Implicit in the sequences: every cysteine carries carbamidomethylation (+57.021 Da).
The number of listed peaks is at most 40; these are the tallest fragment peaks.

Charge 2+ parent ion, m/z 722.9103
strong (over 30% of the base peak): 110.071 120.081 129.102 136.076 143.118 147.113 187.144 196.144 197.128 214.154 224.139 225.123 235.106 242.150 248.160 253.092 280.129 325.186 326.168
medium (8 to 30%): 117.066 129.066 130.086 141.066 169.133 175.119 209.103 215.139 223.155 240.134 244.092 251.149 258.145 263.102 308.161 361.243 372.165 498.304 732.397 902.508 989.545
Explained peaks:
- 110.071: H immonium
- 129.102: y1-H2O
- 130.086: y1-NH3
- 136.076: Y immonium
- 147.113: y1
- 187.144: int(LT-CO)
- 197.128: int(LT-H2O)
- 209.103: int(AH)
- 214.154: a2
- 215.139: int(LT)
- 223.155: int(HI-CO)
- 224.139: b2-H2O
- 225.123: b2-NH3
- 235.106: int(YA)
- 240.134: int(LSG-H2O)
- 242.150: b2
- 248.160: y2
- 251.149: int(HI)
- 258.145: int(LSG)
- 325.186: b3-H2O
- 326.168: b3-NH3
- 361.243: y3
- 372.165: int(YAH)
- 498.304: y4
- 732.397: y6
- 902.508: y8
- 989.545: y9
What it could be:
1. QLTLSGIYAHITK [99%]
PTMs: none | Formula: C66H109N17O19 | Cleavages seen: 8 of 12 | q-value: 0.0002 | Protein match: Forkhead box protein K1 (FOXK1, P85037) | Taxon: Homo sapiens

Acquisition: Species sampled: Homo sapiens. The study maps proteins that co-purify with FLAG-tagged RAD52 in HEK293T cells and asks how the interactome changes when CPSF6 is depleted by shRNA. RAD52-FLAG pulldowns from CPSF6-knockdown and control-shRNA cells are compared, with an empty-vector FLAG pulldown as background control. Sample conditions: strain: HEK293T; material: cells; genotype: control shRNA; treatment: RAD52-FLAG bait; extract: anti-FLAG immunoprecipitation. The proteins underwent trypsin digestion. Instrument: Q Exactive; fragmentation: HCD.